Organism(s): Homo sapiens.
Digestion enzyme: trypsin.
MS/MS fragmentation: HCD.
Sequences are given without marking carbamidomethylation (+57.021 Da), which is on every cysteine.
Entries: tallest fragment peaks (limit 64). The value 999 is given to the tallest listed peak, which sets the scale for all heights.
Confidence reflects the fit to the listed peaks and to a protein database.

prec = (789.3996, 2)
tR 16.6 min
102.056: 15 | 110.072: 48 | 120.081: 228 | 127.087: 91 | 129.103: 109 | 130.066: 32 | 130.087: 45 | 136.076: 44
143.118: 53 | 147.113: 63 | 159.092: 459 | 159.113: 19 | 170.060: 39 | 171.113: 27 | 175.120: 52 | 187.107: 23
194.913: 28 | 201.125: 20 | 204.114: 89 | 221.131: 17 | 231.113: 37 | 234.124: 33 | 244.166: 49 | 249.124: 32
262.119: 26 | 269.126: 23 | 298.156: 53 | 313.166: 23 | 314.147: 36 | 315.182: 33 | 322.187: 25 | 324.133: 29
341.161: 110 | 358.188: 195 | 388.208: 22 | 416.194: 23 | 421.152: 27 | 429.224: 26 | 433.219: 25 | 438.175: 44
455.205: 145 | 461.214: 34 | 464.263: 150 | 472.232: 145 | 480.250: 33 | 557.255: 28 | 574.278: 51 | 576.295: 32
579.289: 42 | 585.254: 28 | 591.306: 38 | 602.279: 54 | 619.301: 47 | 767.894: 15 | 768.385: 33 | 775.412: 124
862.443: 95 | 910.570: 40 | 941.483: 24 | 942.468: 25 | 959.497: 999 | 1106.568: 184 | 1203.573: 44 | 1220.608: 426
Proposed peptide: [Carbamyl]-WKNFPSPVDAAFR
Certainty: 80%
Other possibilities: WK[Carbamyl]NFPSPVDAAFR 20%
Source protein: Hemopexin (HPX, P02790)
Species: Homo sapiens
Neutral mass: 1576.785 Da
Marked peaks for the leading candidate:
ion	m/z
y9+	959.497
imm. W	159.092
y11+	1220.608
imm. F	120.081
b2+	358.188
y10+	1106.568
y4+	464.263
b3-NH3+	455.205
b3+	472.232
y7+	775.412
b2-NH3+	341.161
y8+	862.443
b4-NH3+	602.279
y1+	175.120
b4+	619.301
y11-NH3+	1203.573
y5+	579.289
a4+	591.306
y9++	480.250
NF-CO internal	234.124
NF internal	262.119
y2+	322.187
y9-NH3+	942.468
y9-H2O+	941.483
y7++	388.208